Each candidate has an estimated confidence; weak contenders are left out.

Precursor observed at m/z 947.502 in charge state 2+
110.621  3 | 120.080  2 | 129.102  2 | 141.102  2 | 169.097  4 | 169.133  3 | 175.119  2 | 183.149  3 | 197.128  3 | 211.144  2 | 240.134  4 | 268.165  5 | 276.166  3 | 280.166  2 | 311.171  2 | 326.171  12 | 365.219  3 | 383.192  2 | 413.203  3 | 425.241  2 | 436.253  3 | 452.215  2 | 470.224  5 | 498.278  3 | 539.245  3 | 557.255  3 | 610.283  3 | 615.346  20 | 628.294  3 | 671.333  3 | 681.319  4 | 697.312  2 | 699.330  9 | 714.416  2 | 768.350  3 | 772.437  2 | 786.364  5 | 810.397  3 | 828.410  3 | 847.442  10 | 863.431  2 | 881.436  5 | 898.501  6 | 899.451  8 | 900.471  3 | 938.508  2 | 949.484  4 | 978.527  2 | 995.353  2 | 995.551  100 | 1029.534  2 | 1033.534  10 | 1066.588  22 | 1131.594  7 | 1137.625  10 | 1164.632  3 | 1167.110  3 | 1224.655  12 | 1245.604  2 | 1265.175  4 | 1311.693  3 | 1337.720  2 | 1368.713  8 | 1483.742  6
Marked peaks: y1 +R at 175.119, y2 +T at 276.166, y5 +PLE at 615.346, y6 +V at 714.416, y8 +PS at 898.501, y9 +P at 995.551, y9++ at 498.278, y10 +A at 1066.588, y11 +A at 1137.625, y12 +S at 1224.655, y13 +S at 1311.693, y14 +G at 1368.713, y15 +D at 1483.742, y17++ +PL at 847.442, b9 at 828.410, b10 +A at 899.451, y9-NH3 at 978.527, b3-H2O at 280.166, b9-H2O at 810.397, b10-H2O at 881.436, internal-AP-CO at 141.102, internal-AP at 169.097, internal-VP-CO at 169.133, internal-PL-CO at 183.149, internal-VP at 197.128, internal-PL at 211.144, internal-PLD at 326.171, internal-PLDG at 383.192, internal-SPLD at 413.203, internal-PLDGS at 470.224, internal-PLDGSS at 557.255
Sequence: ISPLDGSSAAPPSVPLETR 99%
Modified residues: none
Molecular formula: C82H136N22O29
Matched intensity: 71%
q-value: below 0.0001
Organism: Akkermansia muciniphila
Another precursor seems to contribute: AAPAPVAPVPAPAKNELTDEQAEAIAAAR/3 at m/z 947.17, with b3 at 240.134, b4 at 311.171, y8 at 772.437, y10 at 1029.534, y12 at 1245.604

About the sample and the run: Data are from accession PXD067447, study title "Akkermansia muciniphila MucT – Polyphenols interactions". Sample species: Akkermansia muciniphila ATCC BAA-835. The sample: strain: MucT (ATCC BAA-835); material: cells; medium: basal medium; treatment: vehicle control; time: 12 h. Protein digestion was performed with trypsin. Mass spectrometer: Orbitrap Exploris 480. Fragmentation method: HCD.